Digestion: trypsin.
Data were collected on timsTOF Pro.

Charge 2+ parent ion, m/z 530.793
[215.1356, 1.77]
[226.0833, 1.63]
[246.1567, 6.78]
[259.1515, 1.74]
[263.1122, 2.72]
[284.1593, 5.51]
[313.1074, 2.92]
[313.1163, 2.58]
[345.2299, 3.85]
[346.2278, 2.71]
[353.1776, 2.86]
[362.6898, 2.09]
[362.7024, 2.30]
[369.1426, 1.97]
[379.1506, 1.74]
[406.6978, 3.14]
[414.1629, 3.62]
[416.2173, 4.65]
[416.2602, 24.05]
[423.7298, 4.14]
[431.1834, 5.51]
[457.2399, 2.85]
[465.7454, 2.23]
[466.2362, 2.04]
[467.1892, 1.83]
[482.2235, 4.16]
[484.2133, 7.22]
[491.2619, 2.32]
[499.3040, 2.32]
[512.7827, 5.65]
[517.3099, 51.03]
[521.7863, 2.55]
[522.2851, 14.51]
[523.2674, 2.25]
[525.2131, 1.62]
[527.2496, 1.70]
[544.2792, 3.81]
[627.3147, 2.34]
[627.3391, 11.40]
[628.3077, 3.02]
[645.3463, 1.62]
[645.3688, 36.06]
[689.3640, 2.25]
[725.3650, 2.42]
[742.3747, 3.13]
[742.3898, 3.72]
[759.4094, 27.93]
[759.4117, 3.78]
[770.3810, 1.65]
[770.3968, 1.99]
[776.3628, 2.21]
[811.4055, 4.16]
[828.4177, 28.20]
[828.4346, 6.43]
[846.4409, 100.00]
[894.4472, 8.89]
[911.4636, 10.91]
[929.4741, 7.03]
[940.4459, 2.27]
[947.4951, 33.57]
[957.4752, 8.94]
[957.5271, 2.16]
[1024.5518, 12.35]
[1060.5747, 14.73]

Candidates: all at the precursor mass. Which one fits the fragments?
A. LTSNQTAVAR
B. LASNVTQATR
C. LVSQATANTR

Option: A; peptide: LTSNQTAVAR. Ion types: b and y; matched: 12 for A, 1 for B and 1 for C.

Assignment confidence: 99%
Labelled peaks: b2 215.1356, y2 246.1567, b3-18 284.1593, y3 345.2299, b4 416.2173, y4 416.2602, y8^2 423.7298, y5-18 499.3040, y5 517.3099, precursor-18^2 521.7863, precursor-17^2 522.2851, b5-17 527.2496, b5 544.2792, b6-18 627.3147, y6 645.3688, y7-17 742.3898, y7 759.4117, y8-18 828.4346, y8 846.4409, y9-18 929.4741, y9 947.4951, precursor 1060.5747